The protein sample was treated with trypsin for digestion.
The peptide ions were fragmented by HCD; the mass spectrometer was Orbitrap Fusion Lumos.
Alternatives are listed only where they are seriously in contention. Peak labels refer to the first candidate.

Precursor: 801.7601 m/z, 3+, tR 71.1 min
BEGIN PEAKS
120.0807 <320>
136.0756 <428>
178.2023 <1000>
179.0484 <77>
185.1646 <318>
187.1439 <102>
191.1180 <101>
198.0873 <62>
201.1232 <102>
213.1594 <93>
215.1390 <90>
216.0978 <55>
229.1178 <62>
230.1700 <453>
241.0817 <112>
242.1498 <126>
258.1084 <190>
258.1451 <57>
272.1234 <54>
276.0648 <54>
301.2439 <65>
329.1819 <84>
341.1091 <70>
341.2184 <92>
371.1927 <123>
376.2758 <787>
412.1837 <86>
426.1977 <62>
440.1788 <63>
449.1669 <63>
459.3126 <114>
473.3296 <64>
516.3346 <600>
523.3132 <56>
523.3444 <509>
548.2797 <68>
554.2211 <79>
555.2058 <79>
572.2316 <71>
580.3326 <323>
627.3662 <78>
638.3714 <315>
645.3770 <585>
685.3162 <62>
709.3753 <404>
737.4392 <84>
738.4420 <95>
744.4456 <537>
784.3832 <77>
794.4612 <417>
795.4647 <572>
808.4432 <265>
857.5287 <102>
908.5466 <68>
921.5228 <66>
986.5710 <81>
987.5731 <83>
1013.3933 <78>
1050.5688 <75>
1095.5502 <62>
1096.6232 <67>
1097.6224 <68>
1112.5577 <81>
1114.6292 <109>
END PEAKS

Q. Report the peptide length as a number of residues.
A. Residues: 20.

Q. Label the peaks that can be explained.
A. 376.2758 -> y1, 516.3346 -> y3-CH4SO, 645.3770 -> y4-CH4SO, 744.4456 -> y5-CH4SO, 230.1700 -> cleaved tag, 709.3753 -> y4, 580.3326 -> y3, 185.1646 -> a2, 808.4432 -> y5, 371.1927 -> internal-LQE, 459.3126 -> y2-CH4SO, 1114.6292 -> y8-CH4SO, 857.5287 -> y6-CH4SO, 213.1594 -> b2, 341.2184 -> b3, 329.1819 -> internal-INT, 987.5731 -> y7-CH4SO isotope, 1112.5577 -> b11, 986.5710 -> y7-CH4SO, 784.3832 -> b8, 1050.5688 -> y7, 921.5228 -> y6, 523.3132 -> y2, 272.1234 -> internal-DGV

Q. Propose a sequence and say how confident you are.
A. VIQGDGVDINTLQEIVEGM[Oxidation]K[TMT6plex] [0.99]

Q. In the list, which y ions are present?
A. y1, y2, y3, y4, y5, y6 and y7.

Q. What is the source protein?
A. Nicotinamide phosphoribosyltransferase (Nampt, Q99KQ4), residues 350 to 369.

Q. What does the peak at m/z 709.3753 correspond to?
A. m/z 709.3753 is identified as y4, representing the last 4 residues (EGMK), charge 1+.

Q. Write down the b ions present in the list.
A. b2, b3, b8 and b11.